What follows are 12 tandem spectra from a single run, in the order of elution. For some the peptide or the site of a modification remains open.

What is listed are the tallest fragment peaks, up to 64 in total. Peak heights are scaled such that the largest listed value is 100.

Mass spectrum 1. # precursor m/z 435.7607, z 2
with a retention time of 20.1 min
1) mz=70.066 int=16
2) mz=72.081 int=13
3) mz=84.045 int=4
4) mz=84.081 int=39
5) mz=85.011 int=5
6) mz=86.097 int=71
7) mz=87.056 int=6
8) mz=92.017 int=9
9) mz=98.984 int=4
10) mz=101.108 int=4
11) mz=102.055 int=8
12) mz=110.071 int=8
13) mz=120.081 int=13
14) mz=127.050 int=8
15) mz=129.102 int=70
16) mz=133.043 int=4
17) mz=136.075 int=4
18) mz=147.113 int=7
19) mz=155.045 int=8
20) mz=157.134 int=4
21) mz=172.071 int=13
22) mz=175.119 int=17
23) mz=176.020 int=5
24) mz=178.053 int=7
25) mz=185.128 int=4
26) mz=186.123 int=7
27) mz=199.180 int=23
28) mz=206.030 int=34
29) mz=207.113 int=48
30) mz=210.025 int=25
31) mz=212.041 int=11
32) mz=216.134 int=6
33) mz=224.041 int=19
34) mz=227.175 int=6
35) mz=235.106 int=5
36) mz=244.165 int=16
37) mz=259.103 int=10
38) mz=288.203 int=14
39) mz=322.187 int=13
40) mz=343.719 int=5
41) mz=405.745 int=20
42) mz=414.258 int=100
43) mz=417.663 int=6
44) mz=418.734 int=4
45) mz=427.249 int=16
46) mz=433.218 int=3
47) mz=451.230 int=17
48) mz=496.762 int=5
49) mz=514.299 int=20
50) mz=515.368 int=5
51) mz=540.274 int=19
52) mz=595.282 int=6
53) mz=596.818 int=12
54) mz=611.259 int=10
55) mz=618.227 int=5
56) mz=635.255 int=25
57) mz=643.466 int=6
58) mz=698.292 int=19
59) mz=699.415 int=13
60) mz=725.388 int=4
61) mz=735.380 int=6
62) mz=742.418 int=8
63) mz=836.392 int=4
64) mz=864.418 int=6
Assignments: 70.066 imm P, 84.045 imm E-H2O, 84.081 imm K-NH3, 86.097 imm L/I, 101.108 a1, 102.055 imm E, 175.119 y1, 186.123 b2, 288.203 y2, 427.249 parent-NH3 2+, 514.299 y4, 725.388 y6-NH3, 742.418 y6
Putative peptide: KGK(+43.01)PELR (prob. 0.75)

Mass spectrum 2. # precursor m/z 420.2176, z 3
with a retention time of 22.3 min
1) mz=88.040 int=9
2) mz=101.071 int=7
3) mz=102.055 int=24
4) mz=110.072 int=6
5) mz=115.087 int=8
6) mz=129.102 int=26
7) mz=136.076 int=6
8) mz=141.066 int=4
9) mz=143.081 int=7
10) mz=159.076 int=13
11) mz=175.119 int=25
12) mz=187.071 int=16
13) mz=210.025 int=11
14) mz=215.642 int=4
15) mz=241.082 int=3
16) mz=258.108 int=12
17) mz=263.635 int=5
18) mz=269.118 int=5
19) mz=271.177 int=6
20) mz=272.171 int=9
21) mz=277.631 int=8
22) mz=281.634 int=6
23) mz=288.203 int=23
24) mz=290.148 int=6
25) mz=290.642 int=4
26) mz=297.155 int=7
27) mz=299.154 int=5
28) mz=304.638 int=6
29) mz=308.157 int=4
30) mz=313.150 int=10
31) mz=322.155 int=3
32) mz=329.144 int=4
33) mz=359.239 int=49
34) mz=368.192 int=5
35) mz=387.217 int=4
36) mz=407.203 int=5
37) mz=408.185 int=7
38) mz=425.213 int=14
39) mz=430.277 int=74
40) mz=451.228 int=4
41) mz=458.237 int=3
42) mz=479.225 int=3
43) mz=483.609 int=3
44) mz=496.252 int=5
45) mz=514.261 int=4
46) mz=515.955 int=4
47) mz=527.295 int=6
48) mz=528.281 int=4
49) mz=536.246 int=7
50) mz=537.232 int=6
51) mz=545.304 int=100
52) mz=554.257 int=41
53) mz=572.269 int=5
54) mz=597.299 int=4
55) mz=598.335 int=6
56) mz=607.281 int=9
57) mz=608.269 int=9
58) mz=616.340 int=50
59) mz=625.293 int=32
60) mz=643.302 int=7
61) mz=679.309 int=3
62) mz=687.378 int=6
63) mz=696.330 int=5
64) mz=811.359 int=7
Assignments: 88.040 imm D, 101.071 imm Q, 102.055 a1, 115.087 internal AA-CO, 143.081 internal AA, 159.076 a2, 175.119 y1, 187.071 b2, 215.642 y4 2+, 258.108 internal QE, 271.177 y2-NH3, 277.631 b5-H2O 2+, 288.203 y2, 297.155 b3-H2O, 313.150 b6-H2O 2+, 322.155 b6 2+, 329.144 internal QEA, 359.239 y3, 425.213 b4-H2O, 430.277 y4, 527.295 y5-H2O, 528.281 y5-NH3, 545.304 y5, 554.257 b5-H2O, 572.269 b5, 598.335 y6-H2O, 616.340 y6, 625.293 b6-H2O, 643.302 b6, 687.378 y7, 696.330 b7-H2O, 811.359 b8-H2O
Putative peptide: Q(+0.98)GKQEAADAALR (prob. 0.98)
Modified residues: deamidation on Q1
Formula: C51H87N17O20
Monoisotopic mass: 1257.6313 Da
From protein: Double-stranded RNA-specific adenosine deaminase (ADAR, P55265)

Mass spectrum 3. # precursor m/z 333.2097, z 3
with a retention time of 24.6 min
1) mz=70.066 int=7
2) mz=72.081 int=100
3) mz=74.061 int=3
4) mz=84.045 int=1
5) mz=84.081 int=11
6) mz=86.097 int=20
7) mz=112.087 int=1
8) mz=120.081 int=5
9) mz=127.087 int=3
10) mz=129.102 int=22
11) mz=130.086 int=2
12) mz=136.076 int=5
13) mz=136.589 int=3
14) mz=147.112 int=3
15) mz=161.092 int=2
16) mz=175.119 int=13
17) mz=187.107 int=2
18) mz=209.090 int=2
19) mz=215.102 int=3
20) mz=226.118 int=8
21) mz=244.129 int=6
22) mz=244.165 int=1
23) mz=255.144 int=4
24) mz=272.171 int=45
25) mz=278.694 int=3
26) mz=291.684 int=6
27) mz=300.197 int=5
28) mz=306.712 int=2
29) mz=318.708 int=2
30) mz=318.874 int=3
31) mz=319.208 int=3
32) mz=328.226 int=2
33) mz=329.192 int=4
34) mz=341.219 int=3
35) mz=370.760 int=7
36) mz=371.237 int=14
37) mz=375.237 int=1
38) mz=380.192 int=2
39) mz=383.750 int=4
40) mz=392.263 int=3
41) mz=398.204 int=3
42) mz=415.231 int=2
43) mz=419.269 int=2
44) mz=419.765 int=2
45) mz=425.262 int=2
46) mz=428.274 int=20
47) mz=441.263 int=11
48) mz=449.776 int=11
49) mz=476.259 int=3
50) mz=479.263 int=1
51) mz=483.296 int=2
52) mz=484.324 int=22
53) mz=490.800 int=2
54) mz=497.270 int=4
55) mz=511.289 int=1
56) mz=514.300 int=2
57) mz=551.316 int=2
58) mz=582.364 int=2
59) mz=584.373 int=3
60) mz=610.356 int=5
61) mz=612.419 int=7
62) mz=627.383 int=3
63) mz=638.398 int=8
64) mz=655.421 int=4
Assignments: 70.066 imm P, 72.081 imm V, 84.081 imm K-NH3, 86.097 imm L/I, 112.087 imm R-NH3, 136.589 y2 2+, 175.119 y1, 244.129 internal DK, 255.144 y2-NH3, 272.171 y2, 306.712 y5 2+, 370.760 y6 2+, 371.237 y3, 419.269 y7-H2O 2+, 428.274 y7 2+, 484.324 y4, 497.270 b4-NH3, 514.300 b4, 610.356 b5-NH3, 612.419 y5, 627.383 b5
Putative peptide: (+43.01)-VDKKIVPR (prob. 0.50); or VDK(+43.01)KIVPR (prob. 0.20); or VDKK(+43.01)IVPR (prob. 0.15)
Same sequence; the site is what is uncertain.

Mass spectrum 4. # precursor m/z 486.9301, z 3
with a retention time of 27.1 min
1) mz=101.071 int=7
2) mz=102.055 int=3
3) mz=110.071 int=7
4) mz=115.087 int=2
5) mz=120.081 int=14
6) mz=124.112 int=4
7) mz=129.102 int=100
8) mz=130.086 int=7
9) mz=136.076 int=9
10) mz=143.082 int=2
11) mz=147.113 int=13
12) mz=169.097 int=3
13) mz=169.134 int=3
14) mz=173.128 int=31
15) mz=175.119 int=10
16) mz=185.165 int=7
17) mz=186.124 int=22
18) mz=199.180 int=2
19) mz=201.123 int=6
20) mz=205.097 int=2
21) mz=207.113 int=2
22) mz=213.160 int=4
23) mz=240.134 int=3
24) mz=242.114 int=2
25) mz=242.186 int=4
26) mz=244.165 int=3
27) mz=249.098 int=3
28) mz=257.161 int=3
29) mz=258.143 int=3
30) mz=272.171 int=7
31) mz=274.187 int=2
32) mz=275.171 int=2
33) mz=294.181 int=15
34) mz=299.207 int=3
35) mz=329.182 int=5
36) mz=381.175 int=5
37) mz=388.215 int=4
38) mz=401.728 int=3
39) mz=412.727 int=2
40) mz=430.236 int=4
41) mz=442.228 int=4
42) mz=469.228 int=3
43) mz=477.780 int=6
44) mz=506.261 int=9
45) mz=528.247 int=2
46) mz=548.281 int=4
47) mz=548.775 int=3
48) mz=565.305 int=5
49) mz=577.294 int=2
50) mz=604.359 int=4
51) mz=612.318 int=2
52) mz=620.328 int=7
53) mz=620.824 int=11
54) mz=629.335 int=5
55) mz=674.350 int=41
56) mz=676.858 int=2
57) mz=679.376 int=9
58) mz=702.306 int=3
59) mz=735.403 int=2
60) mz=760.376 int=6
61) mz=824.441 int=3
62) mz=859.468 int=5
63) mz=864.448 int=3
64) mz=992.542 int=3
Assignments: 101.071 imm Q, 102.055 imm E, 110.071 imm H, 120.081 imm F, 129.102 y1-H2O, 130.086 y1-NH3, 147.113 y1, 173.128 a2, 201.123 b2, 257.161 y2-H2O, 258.143 y2-NH3, 275.171 y2, 329.182 b3, 565.305 y9 2+, 620.328 y10-H2O 2+, 620.824 y10-NH3 2+, 629.335 y10 2+, 735.403 y6, 864.448 y7, 992.542 y8
Putative peptide: TVQHKEAEFLQK isolated at M+1 (prob. 0.99)
Modified residues: none
Formula: C65H104N18O20
Monoisotopic mass: 1456.7674 Da

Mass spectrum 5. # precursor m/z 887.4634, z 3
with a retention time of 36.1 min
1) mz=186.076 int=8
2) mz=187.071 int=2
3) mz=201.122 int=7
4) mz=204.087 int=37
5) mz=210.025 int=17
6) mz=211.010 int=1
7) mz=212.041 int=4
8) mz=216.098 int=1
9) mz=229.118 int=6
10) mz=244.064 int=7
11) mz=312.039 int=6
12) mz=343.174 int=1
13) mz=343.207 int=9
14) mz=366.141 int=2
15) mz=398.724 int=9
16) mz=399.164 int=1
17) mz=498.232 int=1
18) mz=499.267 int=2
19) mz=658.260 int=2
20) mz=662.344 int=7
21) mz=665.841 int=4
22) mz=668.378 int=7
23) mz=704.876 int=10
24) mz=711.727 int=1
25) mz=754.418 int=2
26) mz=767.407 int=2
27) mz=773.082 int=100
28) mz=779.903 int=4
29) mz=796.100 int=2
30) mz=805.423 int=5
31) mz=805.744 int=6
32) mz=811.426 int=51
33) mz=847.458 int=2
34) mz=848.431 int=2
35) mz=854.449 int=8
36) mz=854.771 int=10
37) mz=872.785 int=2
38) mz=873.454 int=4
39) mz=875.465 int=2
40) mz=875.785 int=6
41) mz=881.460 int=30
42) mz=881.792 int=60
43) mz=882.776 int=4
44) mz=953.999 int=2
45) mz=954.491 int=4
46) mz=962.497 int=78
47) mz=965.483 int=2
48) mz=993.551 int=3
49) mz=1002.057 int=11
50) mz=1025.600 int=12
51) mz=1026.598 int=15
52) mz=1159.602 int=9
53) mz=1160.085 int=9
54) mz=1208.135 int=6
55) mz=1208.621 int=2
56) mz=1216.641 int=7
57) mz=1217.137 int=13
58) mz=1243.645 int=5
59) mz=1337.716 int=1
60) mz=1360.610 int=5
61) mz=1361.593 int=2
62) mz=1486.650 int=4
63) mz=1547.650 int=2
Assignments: 201.122 a2, 229.118 b2, 343.207 y3, 398.724 y7 2+, 658.260 b6, 662.344 y11 2+, 773.082 y20 3+, 811.426 y21 3+, 847.458 y14 2+, 881.460 parent-H2O 3+, 881.792 parent-NH3 3+, 993.551 y17-NH3 2+, 1002.057 y17 2+, 1159.602 b20 2+, 1208.135 b21 2+, 1216.641 y21 2+, 1217.137 y21 2+ iso1, 1243.645 b22 2+, 1337.716 b12
Putative peptide: VEN(+0.98)GQEPVIKLENRQEARPEPAR (prob. 0.70)

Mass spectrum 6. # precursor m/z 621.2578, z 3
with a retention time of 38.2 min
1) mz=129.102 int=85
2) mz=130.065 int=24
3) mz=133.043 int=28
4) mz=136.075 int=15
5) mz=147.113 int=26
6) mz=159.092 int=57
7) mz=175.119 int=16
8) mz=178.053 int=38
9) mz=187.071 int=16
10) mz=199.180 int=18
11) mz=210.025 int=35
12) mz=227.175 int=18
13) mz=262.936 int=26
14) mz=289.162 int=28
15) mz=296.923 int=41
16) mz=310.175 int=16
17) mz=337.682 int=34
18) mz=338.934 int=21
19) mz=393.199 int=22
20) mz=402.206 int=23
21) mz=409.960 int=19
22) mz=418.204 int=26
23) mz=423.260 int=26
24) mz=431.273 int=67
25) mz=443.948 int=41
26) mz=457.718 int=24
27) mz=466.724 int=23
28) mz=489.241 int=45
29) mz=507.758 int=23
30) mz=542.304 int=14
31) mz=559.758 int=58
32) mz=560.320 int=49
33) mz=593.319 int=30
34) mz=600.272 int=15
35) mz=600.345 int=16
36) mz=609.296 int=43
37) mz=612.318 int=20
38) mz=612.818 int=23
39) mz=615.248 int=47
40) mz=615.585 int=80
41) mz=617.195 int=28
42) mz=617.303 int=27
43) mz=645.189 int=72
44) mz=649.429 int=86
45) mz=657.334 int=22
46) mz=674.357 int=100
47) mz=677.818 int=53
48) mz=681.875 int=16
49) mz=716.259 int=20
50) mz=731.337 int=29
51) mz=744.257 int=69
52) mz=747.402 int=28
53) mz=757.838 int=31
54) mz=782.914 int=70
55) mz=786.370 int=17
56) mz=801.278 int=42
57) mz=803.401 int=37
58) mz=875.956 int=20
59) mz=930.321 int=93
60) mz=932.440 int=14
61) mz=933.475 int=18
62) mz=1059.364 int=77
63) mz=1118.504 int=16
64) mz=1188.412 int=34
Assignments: 129.102 y1-H2O, 133.043 imm C(cam), 147.113 y1, 187.071 internal GE, 337.682 y6 2+, 393.199 y7-H2O 2+, 402.206 y7 2+, 431.273 y4, 457.718 y8-H2O 2+, 466.724 y8 2+, 542.304 y5-H2O, 559.758 y10 2+, 560.320 y5, 609.296 y11 2+, 615.248 parent-H2O 3+, 615.585 parent-NH3 3+, 617.195 a5, 645.189 b5, 657.334 y6-NH3, 674.357 y6, 677.818 y12 2+, 716.259 b12 2+, 744.257 b6, 757.838 y13 2+, 786.370 y7-NH3, 801.278 b7, 803.401 y7, 930.321 b8, 932.440 y8, 1059.364 b9, 1118.504 y10, 1188.412 b10
Putative peptide: C(+39.99)GFC(+57.02)HVGEEENEARGK (prob. 0.70)

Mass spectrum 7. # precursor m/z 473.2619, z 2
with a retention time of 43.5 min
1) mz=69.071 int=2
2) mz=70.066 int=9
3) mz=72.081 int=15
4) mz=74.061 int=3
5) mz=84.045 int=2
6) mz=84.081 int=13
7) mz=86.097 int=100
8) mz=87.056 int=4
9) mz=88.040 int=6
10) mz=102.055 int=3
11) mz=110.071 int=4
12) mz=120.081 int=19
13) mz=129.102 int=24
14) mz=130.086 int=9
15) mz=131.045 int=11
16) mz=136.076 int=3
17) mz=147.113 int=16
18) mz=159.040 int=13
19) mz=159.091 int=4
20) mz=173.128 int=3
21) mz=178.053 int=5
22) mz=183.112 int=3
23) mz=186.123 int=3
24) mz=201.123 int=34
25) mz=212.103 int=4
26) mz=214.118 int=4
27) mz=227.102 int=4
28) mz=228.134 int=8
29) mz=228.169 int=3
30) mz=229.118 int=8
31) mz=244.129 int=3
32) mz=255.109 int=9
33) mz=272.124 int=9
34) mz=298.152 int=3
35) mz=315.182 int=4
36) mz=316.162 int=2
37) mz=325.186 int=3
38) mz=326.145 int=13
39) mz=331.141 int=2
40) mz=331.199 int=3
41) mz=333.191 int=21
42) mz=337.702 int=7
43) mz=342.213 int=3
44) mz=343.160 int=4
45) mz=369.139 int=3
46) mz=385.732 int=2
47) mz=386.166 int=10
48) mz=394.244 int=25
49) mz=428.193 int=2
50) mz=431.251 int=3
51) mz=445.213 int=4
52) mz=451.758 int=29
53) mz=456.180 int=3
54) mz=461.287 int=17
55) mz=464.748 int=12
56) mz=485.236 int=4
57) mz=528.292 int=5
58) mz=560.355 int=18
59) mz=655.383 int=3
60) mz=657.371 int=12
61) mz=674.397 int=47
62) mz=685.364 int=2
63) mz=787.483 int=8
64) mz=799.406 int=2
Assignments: 72.081 imm V, 84.081 imm K-NH3, 86.097 imm L/I, 87.056 imm N, 88.040 imm D, 129.102 y1-H2O, 130.086 y1-NH3, 131.045 a1, 147.113 y1, 159.040 b1, 159.091 imm W, 186.123 internal NV-CO, 214.118 internal NV, 228.134 internal IN, 228.169 internal VK, 244.129 a2, 272.124 b2, 315.182 y2-H2O, 316.162 y2-NH3, 333.191 y2, 337.702 y5 2+, 342.213 internal NVK, 369.139 b3-NH3, 385.732 y6-NH3 2+, 386.166 b3, 394.244 y6 2+, 461.287 y3, 464.748 parent-NH3 2+, 485.236 b4, 528.292 internal NVKW, 560.355 y4, 657.371 y5-NH3, 674.397 y5, 787.483 y6, 799.406 b6
Putative peptide: (+43.01)-DINVKWK (prob. 0.90)
Modified residues: carbamylation on the N-terminus
Formula: C43H68N12O12
Monoisotopic mass: 944.5080 Da

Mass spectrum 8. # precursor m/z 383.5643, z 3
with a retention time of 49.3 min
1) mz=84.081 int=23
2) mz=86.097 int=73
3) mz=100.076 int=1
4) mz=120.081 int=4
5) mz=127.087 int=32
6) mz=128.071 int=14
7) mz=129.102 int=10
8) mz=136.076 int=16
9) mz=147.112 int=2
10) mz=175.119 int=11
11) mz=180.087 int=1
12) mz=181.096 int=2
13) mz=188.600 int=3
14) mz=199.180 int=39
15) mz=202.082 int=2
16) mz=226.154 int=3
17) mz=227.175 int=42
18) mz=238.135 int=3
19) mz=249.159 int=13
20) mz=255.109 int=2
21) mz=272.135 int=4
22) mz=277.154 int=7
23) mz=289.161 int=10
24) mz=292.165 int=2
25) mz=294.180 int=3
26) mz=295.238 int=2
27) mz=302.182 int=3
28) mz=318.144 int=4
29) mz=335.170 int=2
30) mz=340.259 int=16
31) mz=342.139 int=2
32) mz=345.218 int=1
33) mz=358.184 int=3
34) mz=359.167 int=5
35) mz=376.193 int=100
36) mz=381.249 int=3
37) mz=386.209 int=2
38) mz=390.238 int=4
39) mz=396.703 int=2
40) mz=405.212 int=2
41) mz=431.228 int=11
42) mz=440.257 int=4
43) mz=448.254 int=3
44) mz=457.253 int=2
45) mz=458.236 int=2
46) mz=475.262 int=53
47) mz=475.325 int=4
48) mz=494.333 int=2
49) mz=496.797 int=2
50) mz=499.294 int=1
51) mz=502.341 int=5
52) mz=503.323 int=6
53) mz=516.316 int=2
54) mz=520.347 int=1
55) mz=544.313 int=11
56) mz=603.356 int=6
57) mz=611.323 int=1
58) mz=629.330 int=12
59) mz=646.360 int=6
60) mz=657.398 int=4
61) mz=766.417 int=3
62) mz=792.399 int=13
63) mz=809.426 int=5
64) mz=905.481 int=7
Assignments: 86.097 imm L/I, 136.076 imm Y, 175.119 y1, 180.087 y3-NH3 2+, 188.600 y3 2+, 199.180 a2, 202.082 internal SN, 227.175 b2, 238.135 y4 2+, 249.159 internal IY-CO, 272.135 y2-NH3, 277.154 internal IY, 289.161 y2, 335.170 internal YK(+43.01), 340.259 b3, 358.184 y3-H2O, 359.167 y3-NH3, 376.193 y3, 390.238 internal LIY, 396.703 y6-NH3 2+, 405.212 y6 2+, 448.254 internal IYK(+43.01), 457.253 y4-H2O, 458.236 y4-NH3, 475.262 y4, 475.325 a4, 503.323 b4, 629.330 y5-NH3, 646.360 y5, 657.398 b5-NH3, 792.399 y6-NH3, 809.426 y6, 905.481 y7-NH3
Putative peptide: LLIYK(+43.01)VSNR (prob. 0.90)
Modified residues: carbamylation on K5
Formula: C52H89N15O14
Monoisotopic mass: 1147.6713 Da
From protein: Probable non-functional immunoglobulin kappa variable 2D-24 (IGKV2D-24, A0A075B6R9)

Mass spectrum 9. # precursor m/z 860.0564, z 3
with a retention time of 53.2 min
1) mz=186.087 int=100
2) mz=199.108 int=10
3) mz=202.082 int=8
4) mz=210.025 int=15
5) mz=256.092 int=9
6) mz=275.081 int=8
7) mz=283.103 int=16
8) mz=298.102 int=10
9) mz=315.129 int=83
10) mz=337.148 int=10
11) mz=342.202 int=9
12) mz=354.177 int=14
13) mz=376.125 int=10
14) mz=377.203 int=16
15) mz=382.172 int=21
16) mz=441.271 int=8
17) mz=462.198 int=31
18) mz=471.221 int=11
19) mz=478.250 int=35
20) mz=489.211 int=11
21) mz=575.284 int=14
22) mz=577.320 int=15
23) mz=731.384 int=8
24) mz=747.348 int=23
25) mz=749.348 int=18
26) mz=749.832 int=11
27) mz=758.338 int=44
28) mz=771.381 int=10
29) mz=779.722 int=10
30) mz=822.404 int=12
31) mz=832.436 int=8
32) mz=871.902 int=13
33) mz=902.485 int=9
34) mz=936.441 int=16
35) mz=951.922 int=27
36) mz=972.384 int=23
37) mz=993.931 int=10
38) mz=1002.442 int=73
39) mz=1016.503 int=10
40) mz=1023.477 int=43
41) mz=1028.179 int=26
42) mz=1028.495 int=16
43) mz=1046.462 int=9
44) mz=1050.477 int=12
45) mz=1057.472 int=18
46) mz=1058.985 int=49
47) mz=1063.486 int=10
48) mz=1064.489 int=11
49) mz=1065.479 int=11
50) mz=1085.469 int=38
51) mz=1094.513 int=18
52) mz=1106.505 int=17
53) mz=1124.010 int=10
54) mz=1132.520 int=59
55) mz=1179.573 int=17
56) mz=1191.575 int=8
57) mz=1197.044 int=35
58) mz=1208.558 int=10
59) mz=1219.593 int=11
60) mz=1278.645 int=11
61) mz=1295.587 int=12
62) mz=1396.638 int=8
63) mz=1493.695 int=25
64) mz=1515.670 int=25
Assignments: no ion series assigned
Putative peptide: not identified

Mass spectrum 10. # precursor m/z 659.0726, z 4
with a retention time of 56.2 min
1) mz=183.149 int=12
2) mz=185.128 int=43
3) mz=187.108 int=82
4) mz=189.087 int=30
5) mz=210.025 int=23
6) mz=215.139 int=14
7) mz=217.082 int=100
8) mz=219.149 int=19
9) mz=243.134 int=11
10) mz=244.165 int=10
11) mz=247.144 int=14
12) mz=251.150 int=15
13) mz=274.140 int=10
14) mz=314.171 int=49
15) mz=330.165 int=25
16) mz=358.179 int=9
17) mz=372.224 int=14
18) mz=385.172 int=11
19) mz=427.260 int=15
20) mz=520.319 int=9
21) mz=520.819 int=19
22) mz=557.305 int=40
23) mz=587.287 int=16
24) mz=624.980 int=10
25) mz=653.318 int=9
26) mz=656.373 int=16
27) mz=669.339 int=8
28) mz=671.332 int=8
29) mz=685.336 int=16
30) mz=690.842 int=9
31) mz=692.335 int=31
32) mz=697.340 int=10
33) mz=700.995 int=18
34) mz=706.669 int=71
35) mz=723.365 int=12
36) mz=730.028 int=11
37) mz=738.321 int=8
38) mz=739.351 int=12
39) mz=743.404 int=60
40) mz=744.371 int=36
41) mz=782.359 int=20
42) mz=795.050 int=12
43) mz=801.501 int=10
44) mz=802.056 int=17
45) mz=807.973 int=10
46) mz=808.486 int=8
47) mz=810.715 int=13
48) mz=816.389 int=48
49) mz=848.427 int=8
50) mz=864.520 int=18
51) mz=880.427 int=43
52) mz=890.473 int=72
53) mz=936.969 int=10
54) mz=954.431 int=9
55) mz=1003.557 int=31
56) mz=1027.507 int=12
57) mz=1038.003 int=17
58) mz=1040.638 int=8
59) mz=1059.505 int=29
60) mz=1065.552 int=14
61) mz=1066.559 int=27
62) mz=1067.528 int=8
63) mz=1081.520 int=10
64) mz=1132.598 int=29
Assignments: 187.108 b2, 274.140 b3, 330.165 internal SEL, 358.179 internal PIM(+15.99), 385.172 b4-H2O, 653.318 y4, 690.842 y10 2+, 706.669 y16 3+, 738.321 internal PIM(+15.99)HQD, 739.351 y11-H2O 2+, 744.371 y17 3+, 782.359 y5, 816.389 y19 3+, 954.431 y14 2+, 1027.507 y16-CH4SO 2+, 1059.505 y16 2+, 1081.520 y8
Putative peptide: SVSELPIM(+15.99)HQDWLNGKEFK(+43.01)C(+57.02)R (prob. 0.25)

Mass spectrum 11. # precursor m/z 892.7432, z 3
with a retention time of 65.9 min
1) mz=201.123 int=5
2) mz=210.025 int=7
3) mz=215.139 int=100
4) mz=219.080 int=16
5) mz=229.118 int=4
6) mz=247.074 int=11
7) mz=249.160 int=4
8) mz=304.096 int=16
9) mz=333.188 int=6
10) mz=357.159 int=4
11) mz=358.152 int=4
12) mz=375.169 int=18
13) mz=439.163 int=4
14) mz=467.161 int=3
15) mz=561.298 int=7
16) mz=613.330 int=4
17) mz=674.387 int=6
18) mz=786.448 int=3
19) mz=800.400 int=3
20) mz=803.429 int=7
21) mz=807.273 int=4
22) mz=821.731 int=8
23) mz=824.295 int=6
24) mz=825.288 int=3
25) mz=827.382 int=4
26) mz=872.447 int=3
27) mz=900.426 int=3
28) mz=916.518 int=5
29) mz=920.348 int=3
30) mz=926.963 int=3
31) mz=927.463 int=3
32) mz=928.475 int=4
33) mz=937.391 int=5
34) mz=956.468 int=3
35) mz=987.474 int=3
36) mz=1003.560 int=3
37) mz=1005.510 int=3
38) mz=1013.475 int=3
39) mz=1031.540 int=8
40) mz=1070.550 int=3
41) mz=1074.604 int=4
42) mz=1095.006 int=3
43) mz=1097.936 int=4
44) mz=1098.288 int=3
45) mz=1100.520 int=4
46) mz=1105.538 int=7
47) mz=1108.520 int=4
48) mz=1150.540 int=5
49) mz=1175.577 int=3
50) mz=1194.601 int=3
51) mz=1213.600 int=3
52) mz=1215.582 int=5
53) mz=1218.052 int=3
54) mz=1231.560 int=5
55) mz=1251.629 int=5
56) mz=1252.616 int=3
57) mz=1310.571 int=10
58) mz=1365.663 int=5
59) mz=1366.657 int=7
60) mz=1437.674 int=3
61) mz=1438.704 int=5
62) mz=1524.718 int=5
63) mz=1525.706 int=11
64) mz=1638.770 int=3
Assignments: 201.123 internal IS, 215.139 y2, 219.080 a2, 247.074 b2, 304.096 b3, 357.159 y3-H2O, 358.152 internal GNW, 375.169 y3, 439.163 a4, 467.161 b4, 807.273 b7-NH3, 824.295 b7, 920.348 b8-NH3, 926.963 y15 2+, 927.463 y15 2+ iso1, 937.391 b8, 1095.006 b18 2+, 1105.538 y18 2+, 1215.582 y20 2+, 1231.560 b20 2+, 1524.718 y12
Putative peptide: DMGYGNWISKPQEEKN(+0.98)FYLC(+57.02)PV (prob. 0.65); or DMGYGNWISKPQ(+0.98)EEKNFYLC(+57.02)PV (prob. 0.15)
Same sequence; the site is what is uncertain.

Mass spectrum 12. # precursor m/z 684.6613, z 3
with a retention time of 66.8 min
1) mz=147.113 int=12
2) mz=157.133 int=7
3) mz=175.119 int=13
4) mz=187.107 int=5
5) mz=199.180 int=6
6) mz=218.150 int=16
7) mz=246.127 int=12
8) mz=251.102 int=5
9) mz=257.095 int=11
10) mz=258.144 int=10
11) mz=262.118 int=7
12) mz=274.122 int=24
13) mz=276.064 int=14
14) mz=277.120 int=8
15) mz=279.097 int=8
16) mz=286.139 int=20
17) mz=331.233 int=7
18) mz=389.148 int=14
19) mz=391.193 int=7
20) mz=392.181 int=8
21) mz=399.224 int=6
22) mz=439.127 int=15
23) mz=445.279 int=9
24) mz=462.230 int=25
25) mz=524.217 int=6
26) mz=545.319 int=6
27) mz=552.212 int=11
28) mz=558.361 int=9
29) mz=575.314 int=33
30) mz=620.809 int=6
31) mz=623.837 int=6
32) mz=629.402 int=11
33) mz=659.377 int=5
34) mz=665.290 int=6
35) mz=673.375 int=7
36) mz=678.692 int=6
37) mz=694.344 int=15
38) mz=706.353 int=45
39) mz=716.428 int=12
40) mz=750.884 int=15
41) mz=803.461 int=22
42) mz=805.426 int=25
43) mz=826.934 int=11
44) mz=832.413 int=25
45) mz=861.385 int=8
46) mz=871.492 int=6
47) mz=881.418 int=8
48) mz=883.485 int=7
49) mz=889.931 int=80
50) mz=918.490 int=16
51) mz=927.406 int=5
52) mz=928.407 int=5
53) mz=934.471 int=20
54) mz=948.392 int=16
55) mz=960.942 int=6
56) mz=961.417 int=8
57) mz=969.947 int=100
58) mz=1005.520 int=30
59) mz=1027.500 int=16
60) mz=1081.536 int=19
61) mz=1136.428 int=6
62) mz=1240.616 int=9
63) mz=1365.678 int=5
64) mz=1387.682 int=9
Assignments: no ion series assigned
Putative peptide: unassigned

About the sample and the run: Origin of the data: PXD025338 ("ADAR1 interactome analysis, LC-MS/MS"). The sample derives from Homo sapiens. Digested with trypsin. Tandem mass spectra were obtained on Q Exactive by means of HCD fragmentation.